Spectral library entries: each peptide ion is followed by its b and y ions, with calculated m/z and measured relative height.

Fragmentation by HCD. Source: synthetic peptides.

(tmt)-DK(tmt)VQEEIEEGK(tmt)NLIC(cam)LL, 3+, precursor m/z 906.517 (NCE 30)
132.102 32 y1
245.186 143 y2
345.197 174 b1
351.731 48 b2^2+
401.265 95 b3^2+
405.217 333 y3
465.295 238 b4^2+
518.301 32 y4
529.816 349 b5^2+
594.337 999 b6^2+
644.878 16 y9^2+
650.879 618 b7^2+
702.455 16 b2
709.400 16 y10^2+
715.401 571 b8^2+
765.942 48 y11^2+
779.922 397 b9^2+
801.523 32 b3
808.433 63 b10^2+
929.582 16 b4
987.062 143 b11^2+
1008.548 16 y15^2+
1044.083 190 b12^2+
1058.625 16 b5
1100.625 301 b13^2+
1102.686 16 y7
1157.167 412 b14^2+
1159.707 111 y8
1187.177 32 y16^2+
1187.667 79 b6
1237.182 79 b15^2+
1288.750 63 y9
1300.751 32 b7
1417.792 79 y10
1429.794 16 b8
1530.876 32 y11
1659.919 16 y12

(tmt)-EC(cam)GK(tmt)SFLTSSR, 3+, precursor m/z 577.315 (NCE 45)
175.119 999 y1
262.151 170 y2
349.183 200 y3
359.213 410 b1
450.231 270 y4
467.265 320 b4^2+
510.781 659 b5^2+
519.243 180 b2
563.315 210 y5
576.265 140 b3
584.315 539 b6^2+
606.351 60 y9^2+
640.857 180 b7^2+
686.366 140 y10^2+
691.381 60 b8^2+
710.383 170 y6
734.897 20 b9^2+
778.413 160 b10^2+
797.415 240 y7

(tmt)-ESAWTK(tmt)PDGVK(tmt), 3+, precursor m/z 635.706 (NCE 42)
359.213 360 b1
372.726 20 y5^2+
376.276 460 y1
446.245 320 b2
475.344 60 y2
517.282 470 b3
532.366 999 y3
551.355 80 y6^2+
581.337 220 b6^2+
601.879 70 y7^2+
647.393 110 y4
687.377 330 b8^2+
694.919 70 y8^2+
703.361 290 b4
715.888 70 b9^2+
730.437 20 y9^2+
744.445 809 y5
765.422 40 b10^2+
773.953 50 y10^2+
804.409 190 b5
1101.703 20 y6

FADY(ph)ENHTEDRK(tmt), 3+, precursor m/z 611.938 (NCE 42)
219.113 529 b2
266.692 440 y2^2+
324.206 430 y3^2+
334.140 350 b3
376.276 869 y1
439.251 410 y5^2+
507.780 999 y6^2+
532.377 430 y2
564.802 639 y7^2+
629.323 509 y8^2+
750.838 539 y9^2+
808.351 519 y10^2+

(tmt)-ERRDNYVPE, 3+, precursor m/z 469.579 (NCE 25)
148.060 10 y1
245.113 999 y2
336.211 20 b3^2+
344.182 10 y3
359.213 20 b1
393.725 90 b4^2+
450.746 50 b5^2+
524.762 20 y8^2+
532.278 220 b6^2+
581.812 779 b7^2+

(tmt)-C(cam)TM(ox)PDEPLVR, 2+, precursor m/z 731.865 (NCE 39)
175.119 679 y1
274.187 60 y2
387.271 20 y3
390.201 390 b1
484.324 999 y4
491.249 240 b2
613.367 779 y5
638.284 120 b3
728.394 20 y6
825.446 110 y7
850.364 50 b5
979.406 50 b6